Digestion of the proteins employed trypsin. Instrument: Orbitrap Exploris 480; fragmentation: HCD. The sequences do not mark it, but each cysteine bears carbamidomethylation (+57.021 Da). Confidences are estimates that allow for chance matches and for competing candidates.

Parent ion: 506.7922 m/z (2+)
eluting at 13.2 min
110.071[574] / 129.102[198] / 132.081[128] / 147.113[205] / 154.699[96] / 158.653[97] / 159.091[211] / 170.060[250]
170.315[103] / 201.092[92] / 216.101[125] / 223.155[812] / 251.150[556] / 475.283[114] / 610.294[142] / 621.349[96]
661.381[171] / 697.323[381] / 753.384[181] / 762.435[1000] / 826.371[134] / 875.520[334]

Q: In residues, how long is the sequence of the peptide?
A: 9 residues long.

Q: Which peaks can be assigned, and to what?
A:
110.07 → immonium H
129.10 → y1-18
147.11 → y1
223.16 → a2
251.15 → b2
475.28 → y4
661.38 → y6
753.38 → b7
762.44 → y7
875.52 → y8

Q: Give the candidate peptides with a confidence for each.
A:
1) HITSVTNLK [secure, 99%]

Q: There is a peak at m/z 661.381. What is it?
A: That's y6 at m/z 661.381, in other words the last 6 residues (SVTNLK), charge 1+.

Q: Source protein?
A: NLR family CARD domain-containing protein 4 (NLRC4, Q9NPP4), residues 731 to 739.